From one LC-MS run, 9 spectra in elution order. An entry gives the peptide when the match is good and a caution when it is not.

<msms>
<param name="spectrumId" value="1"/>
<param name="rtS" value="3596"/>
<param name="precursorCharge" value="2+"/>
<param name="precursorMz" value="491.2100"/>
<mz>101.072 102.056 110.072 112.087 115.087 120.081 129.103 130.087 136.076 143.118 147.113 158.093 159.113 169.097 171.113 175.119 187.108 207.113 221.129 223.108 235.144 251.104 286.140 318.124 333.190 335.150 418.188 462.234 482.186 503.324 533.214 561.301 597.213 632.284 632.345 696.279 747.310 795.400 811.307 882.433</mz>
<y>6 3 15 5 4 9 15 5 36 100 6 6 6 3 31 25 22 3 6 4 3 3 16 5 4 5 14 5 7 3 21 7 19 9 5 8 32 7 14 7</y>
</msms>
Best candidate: GLDVDM[Oxidation]C[Carbamidomethyl]R, 0.99
Mods: oxidation on M6 and carbamidomethylation on C7 | Neutral mass: 980.405 Da
Annotation:
175.119 y1
335.150 y2
482.186 y3
597.213 y4
696.279 y5
811.307 y6
171.113 b2
286.140 b3
158.093 y1-NH3
318.124 y2-NH3
418.188 y3-CH4SO
533.214 y4-CH4SO
632.284 y5-CH4SO
747.310 y6-CH4SO
143.118 a2
112.087 R-NH3 immonium

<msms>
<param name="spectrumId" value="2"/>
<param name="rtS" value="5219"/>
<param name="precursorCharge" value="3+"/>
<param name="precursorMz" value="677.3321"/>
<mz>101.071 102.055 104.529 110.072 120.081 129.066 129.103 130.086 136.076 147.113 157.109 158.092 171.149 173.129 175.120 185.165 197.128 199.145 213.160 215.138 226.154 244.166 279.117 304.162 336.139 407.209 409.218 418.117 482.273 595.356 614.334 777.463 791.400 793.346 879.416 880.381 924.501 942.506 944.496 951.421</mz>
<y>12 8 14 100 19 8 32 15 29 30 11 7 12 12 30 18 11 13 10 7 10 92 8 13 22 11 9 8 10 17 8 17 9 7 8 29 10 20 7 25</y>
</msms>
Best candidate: RPVEIPYSHASMQTEER, 0.99
Mods: none | Neutral mass: 2028.974 Da
Annotation:
175.120 y1
304.162 y2
793.346 y6
880.381 y7
951.421 y8
482.273 b4
595.356 b5
942.506 b8
157.109 y1-H2O
158.092 y1-NH3
924.501 b8-H2O
197.128 PV internal
101.071 Q immonium
102.055 E immonium
110.072 H immonium
136.076 Y immonium

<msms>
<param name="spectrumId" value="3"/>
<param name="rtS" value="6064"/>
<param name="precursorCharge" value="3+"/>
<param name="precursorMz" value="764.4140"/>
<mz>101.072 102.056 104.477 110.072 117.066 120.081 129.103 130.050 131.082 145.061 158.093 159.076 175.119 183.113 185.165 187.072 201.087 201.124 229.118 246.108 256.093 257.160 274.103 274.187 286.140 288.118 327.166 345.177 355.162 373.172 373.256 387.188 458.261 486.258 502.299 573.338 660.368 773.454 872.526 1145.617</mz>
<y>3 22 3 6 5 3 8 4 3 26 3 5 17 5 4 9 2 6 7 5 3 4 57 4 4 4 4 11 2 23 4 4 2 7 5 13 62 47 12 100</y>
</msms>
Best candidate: no peptide assigned
Neutral mass: 2290.220 Da

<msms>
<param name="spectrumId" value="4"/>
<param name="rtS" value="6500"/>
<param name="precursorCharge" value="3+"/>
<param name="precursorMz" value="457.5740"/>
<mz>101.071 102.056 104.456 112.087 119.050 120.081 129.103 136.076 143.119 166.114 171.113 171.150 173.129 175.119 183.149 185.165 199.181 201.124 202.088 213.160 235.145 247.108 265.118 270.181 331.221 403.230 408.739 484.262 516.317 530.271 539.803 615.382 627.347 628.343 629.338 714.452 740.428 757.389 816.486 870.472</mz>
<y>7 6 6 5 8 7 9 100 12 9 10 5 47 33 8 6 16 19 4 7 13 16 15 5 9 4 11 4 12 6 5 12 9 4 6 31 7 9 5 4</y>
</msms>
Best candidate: no peptide assigned
Neutral mass: 1369.700 Da

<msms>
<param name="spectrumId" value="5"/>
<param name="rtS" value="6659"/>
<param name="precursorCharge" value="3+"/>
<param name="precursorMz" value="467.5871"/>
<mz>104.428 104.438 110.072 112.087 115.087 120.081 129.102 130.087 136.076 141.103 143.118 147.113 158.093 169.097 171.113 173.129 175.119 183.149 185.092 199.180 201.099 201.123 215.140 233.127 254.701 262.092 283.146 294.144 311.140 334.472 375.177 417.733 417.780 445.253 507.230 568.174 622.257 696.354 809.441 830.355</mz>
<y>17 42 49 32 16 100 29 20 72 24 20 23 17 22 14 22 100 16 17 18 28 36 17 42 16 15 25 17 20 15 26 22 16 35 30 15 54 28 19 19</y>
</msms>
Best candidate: APYFLLNHAQAR, 0.75
Neutral mass: 1399.739 Da
Annotation:
175.119 y1
445.253 y4
696.354 y6
809.441 y7
169.097 b2
158.093 y1-NH3
283.146 y5-NH3²⁺
141.103 a2
311.140 YF internal
110.072 H immonium
112.087 R-NH3 immonium
120.081 F immonium
136.076 Y immonium

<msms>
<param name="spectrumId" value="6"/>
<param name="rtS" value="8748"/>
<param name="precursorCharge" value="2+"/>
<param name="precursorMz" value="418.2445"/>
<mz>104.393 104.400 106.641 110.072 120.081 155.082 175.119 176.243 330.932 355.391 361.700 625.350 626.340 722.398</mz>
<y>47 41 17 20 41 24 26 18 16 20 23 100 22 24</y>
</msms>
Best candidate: IPGFFVR, 0.75
Neutral mass: 834.474 Da
Annotation:
175.119 y1
625.350 y5
722.398 y6
361.700 y6²⁺
155.082 PG internal
120.081 F immonium

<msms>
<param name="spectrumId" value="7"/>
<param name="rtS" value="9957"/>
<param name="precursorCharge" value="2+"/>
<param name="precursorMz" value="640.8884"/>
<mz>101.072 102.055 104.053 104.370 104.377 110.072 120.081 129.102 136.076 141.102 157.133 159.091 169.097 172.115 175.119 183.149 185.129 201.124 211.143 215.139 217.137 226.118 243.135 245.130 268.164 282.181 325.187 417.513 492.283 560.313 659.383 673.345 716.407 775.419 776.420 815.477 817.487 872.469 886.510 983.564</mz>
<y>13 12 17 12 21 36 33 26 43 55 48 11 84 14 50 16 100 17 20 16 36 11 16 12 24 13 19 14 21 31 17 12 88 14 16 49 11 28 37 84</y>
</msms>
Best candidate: IALPAVGVSVQAR, 0.99
Mods: none | Neutral mass: 1279.762 Da
Annotation:
175.119 y1
560.313 y5
659.383 y6
716.407 y7
815.477 y8
886.510 y9
983.564 y10
492.283 y10²⁺
185.129 b2
157.133 a2
141.102 PA-CO internal
169.097 PA internal
183.149 LP-CO internal
211.143 LP internal
268.164 PAV internal
282.181 ALP internal
325.187 PAVG internal
101.072 Q immonium

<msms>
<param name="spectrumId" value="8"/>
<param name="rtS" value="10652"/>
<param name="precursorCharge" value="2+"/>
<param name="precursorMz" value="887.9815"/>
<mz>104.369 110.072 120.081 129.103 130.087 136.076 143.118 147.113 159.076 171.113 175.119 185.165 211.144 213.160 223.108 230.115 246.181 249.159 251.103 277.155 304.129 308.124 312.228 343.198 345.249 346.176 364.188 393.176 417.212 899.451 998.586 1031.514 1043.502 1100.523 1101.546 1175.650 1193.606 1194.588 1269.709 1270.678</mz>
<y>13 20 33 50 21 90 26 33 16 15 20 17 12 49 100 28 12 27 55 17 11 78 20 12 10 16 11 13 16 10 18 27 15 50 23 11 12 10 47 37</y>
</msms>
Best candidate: LYSAAPSSPTEGLIAAVK, 0.90
Mods: none | Neutral mass: 1773.948 Da
Annotation:
147.113 y1
246.181 y2
998.586 y10
1269.709 y13
277.155 b2
364.188 b3
129.103 y1-H2O
130.087 y1-NH3
346.176 b3-H2O
417.212 b4-H2O
249.159 a2
230.115 SAA internal
393.176 YSAA internal
136.076 Y immonium

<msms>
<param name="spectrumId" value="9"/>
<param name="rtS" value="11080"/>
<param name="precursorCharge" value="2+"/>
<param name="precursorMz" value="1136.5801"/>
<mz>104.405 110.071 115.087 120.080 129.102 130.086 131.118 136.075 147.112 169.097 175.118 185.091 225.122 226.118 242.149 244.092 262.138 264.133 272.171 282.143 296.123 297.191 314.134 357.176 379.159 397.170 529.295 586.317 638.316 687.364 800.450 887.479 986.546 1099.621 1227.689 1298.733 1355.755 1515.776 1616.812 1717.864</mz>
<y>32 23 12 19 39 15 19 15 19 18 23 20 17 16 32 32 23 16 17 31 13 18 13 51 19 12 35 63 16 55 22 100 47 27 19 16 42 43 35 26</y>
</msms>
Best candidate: unassigned
Neutral mass: 2271.146 Da

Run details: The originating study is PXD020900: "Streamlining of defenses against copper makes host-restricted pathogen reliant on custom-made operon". This one is from Bordetella bronchiseptica. Sample conditions: material: cells; medium: Stainer-Scholte medium. Digested with trypsin. Spectra from Q Exactive.